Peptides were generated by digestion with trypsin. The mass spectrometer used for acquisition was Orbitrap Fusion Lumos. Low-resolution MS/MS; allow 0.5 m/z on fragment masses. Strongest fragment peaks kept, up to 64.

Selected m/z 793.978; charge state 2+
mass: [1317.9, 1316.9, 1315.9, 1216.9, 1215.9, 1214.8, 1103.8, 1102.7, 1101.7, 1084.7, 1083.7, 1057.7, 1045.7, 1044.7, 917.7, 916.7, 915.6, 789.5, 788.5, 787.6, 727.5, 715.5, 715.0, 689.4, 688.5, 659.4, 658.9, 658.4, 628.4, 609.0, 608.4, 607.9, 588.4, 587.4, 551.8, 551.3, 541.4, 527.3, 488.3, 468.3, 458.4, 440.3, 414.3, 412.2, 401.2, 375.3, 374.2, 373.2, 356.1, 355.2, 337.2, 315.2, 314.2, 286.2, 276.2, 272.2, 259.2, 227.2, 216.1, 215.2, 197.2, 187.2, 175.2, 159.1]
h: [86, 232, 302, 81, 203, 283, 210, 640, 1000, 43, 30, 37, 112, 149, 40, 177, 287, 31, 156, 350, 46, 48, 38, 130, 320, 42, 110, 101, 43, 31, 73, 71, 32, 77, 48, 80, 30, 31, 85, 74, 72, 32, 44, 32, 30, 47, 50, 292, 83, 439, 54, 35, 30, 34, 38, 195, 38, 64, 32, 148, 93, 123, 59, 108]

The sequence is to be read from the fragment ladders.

Precursor m/z 793.978 at 2+ works out to 1585.941 Da neutral mass.

The y ladder begins at 19.018 (water plus a proton) and is read from the C-terminus:
y1 175.2: +156.2 = R
y2 276.2: +101.0 = T
y3 375.3: +99.1 = V
y4 488.3: +113.0 = L/I
y5 587.4: +99.1 = V
y6 688.5: +101.1 = T
y7 787.6: +99.1 = V
y8 915.6: +128.0 = K/Q
y9 1044.7: +129.1 = E
y10 1101.7: +57.0 = G
y11 1214.8: +113.1 = L/I
y12 1315.9: +101.1 = T
MH+ - last y ion: 271.0 = a mass that would fit D + R

Stepping through the b ions from the N-terminus, beginning from a proton (1.007):
b2 159.1: +158.1 = a mass that would fit A + S, or G + T
b3 272.2: +113.1 = L/I
b4 373.2: +101.0 = T

From these steps alone: <158.1>LTLGE(K/Q)VTVLVTR. L stands for leucine or isoleucine, which have the same mass.

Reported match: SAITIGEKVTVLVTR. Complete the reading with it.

The gap of 158.1 is SA, calculated 158.069.
Total: 1585.940 Da calculated, 1585.941 Da from the precursor.

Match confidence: 99%
Peak assignments:
ion	m/z
b2+	159.1
y1+	175.2
y2-NH3+	259.2
b3+	272.2
y2+	276.2
b4-H2O+	355.2
b4-H2O+ 13C	356.1
b4+	373.2
b4+ 13C	374.2
y3+	375.3
b5-H2O+	468.3
y4+	488.3
y10++	551.3
y5+	587.4
y5+ 13C	588.4
y11++	607.9
y12++	658.4
y6+	688.5
y6+ 13C	689.4
y13++	715.0
y7+	787.6
y7+ 13C	788.5
y8+	915.6
y8+ 13C	916.7
y9+	1044.7
y9+ 13C	1045.7
y10-H2O+	1083.7
y10-NH3+	1084.7
y10+	1101.7
y10+ 13C	1102.7
y11+	1214.8
y11+ 13C	1215.9
y12+	1315.9
y12+ 13C	1316.9